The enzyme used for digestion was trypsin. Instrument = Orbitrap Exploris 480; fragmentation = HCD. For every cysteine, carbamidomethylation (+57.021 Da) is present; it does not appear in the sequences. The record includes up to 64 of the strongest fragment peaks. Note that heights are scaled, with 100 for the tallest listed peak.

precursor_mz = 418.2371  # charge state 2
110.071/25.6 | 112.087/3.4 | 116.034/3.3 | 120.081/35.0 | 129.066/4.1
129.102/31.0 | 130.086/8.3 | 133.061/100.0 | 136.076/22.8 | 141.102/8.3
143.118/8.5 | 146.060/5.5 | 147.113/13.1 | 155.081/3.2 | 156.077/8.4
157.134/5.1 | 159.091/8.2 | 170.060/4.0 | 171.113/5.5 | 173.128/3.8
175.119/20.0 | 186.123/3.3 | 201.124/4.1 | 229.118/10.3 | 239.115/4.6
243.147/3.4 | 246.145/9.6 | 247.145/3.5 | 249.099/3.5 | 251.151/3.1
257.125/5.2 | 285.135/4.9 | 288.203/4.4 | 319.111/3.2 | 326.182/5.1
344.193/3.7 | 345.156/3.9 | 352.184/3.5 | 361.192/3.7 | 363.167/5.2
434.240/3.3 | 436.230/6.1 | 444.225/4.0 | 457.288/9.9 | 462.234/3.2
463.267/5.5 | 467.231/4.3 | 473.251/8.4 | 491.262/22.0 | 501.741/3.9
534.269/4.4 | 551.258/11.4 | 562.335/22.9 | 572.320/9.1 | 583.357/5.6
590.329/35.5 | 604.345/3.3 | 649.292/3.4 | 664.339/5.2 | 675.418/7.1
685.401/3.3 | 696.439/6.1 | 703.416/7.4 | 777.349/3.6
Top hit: KGGTFVLN
How sure: very strong, 99%
Modified residues: none | Theoretical neutral mass: 834.4600 Da | Share of listed intensity explained: 49% | Cleavages seen: 6 of 7 | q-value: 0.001
Explained peaks:
116.034 → y1-NH3
120.081 → Imm-F
133.061 → y1
186.123 → b2
229.118 → y2-NH3
243.147 → b3
246.145 → y2
247.145 → int FV
326.182 → b4-H2O
344.193 → b4
363.167 → int GGTF
463.267 → a5
473.251 → b5-H2O
491.262 → b5
562.335 → a6
572.320 → b6-H2O
590.329 → b6
675.418 → a7
685.401 → b7-H2O
703.416 → b7